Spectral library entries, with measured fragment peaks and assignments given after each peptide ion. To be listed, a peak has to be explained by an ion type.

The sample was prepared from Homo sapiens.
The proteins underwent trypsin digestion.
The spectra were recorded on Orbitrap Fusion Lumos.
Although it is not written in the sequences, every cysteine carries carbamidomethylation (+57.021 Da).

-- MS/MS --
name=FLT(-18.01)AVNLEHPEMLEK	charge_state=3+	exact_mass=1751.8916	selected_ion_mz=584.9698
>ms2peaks
147.112=433 y1
233.166=201 a2
254.150=144 internal T(-18.01)AV
258.144=239 y2-H2O
261.159=161 b2
276.154=229 y2
285.157=109 internal AVN
358.142=241 internal PEM
373.691=177 y6++
387.238=297 a4
389.243=118 y3
415.234=134 b4
442.219=133 y7++
514.293=106 b5
520.278=171 y4
535.950=129 y14+++
536.281=195 y14+++ M+1
617.316=140 b11++
620.307=196 y10++
628.352=115 b6
649.325=128 y5
705.352=134 y12++
746.376=1000 y6
803.422=106 y14++
883.429=373 y7
1012.481=215 y8
1239.613=164 y10
Probability correct: 90%